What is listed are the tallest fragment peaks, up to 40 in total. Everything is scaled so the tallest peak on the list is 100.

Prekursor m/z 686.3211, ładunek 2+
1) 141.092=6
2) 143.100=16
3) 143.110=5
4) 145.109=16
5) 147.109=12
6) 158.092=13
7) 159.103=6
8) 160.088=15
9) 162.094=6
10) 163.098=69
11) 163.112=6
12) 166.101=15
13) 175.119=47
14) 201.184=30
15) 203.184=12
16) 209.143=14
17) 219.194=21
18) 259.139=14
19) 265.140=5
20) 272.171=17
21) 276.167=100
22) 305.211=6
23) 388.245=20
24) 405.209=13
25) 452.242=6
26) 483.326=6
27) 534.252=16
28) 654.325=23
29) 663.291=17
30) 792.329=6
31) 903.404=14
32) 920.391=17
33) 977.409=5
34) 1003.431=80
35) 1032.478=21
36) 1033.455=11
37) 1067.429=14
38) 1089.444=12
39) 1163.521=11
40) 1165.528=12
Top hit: (+304.21)-M(+15.99)QEEEETR - 99%
PTMs: an iTRAQ 8-plex tag on the N-terminus and oxidation on M1 | Backbone bonds with an ion: 7 of 7 | Order not fixed by the main ion series: none
Assignments:
1) 141.092=6 ?
2) 143.100=16 ?
3) 143.110=5 ?
4) 145.109=16 ?
5) 147.109=12 ?
6) 158.092=13 y1-NH3
7) 159.103=6 ?
8) 160.088=15 ?
9) 162.094=6 ?
10) 163.098=69 ?
11) 163.112=6 ?
12) 166.101=15 ?
13) 175.119=47 y1
14) 201.184=30 ?
15) 203.184=12 ?
16) 209.143=14 ?
17) 219.194=21 ?
18) 259.139=14 y2-NH3
19) 265.140=5 ?
20) 272.171=17 ?
21) 276.167=100 y2
22) 305.211=6 tag ion
23) 388.245=20 ?
24) 405.209=13 y3
25) 452.242=6 b1
26) 483.326=6 ?
27) 534.252=16 y4
28) 654.325=23 parent-CH4SO++
29) 663.291=17 y5
30) 792.329=6 y6
31) 903.404=14 ?
32) 920.391=17 y7
33) 977.409=5 ?
34) 1003.431=80 ?
35) 1032.478=21 b6-CH4SO
36) 1033.455=11 ?
37) 1067.429=14 ?
38) 1089.444=12 ?
39) 1163.521=11 ?
40) 1165.528=12 ?

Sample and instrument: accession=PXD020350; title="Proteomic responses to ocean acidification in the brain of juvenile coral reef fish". The sample material stems from Acanthochromis polyacanthus. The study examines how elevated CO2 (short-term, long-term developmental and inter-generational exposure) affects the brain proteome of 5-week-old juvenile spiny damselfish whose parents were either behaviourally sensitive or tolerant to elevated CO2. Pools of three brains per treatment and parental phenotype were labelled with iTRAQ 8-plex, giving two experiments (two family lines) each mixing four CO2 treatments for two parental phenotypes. Conditions of this sample: material: whole brain; time: juvenile, 5 weeks old; extract: protein, tryptic peptides, SCX fractionated; mixed channels: control and elevated CO2 (short-term, long-term, inter-generational) for sensitive and tolerant parental phenotypes. Digestion protease: trypsin. The instrument was Q Exactive HF.